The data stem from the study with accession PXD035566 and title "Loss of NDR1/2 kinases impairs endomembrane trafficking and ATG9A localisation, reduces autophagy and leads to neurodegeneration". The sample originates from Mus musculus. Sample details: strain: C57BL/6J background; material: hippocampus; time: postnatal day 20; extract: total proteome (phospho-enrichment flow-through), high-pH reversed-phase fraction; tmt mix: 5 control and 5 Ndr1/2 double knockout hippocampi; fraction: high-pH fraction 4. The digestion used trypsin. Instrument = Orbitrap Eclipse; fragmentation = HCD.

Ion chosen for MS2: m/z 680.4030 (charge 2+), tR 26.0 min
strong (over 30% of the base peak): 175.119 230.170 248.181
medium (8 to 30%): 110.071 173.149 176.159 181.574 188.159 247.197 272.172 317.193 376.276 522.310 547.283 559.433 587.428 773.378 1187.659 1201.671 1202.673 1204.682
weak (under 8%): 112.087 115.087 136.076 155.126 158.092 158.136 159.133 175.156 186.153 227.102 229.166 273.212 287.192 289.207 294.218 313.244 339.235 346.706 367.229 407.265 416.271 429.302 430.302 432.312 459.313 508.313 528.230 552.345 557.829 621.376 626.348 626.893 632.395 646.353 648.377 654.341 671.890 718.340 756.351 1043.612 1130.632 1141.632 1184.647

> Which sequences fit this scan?
(+229.16)-K(+229.16)PETEAAR [good]

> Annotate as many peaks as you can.
175.119 [y1+] | 317.193 [y3+] | 547.283 [y5+] | 773.378 [y7+] | 587.428 [b1+] | 1043.612 [b5+] | 522.310 [b5++] | 557.829 [b6++] | 158.092 [y1-NH3+] | 756.351 [y7-NH3+] | 559.433 [a1+] | 671.890 [precursor-NH3++] | 528.230 [PETEA internal] | 112.087 [R-NH3 immonium] | 230.170 [whole tag]